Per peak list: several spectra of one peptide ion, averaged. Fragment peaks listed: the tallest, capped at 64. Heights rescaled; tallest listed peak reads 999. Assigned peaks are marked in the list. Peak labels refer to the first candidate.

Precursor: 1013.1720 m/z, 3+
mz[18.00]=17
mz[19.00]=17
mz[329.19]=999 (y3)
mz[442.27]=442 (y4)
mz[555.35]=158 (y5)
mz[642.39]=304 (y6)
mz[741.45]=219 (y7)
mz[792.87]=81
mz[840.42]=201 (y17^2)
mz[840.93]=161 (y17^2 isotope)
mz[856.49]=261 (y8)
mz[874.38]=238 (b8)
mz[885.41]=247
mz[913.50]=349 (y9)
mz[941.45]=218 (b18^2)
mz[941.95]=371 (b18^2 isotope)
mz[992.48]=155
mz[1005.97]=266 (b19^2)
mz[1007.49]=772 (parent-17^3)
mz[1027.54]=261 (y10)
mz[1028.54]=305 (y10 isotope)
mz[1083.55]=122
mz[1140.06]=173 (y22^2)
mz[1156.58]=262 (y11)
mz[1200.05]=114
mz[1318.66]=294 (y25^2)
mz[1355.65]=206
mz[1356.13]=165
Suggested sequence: EGTNPFLDIHYAGPAANLENGDVSLLPGR, 90%
Modifications: none
Stretches of unproven order: E1-N4, P5-L7, I9-A12, G13-L18, P27-R29

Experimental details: Organism(s): Zea mays. Fragmentation = CID.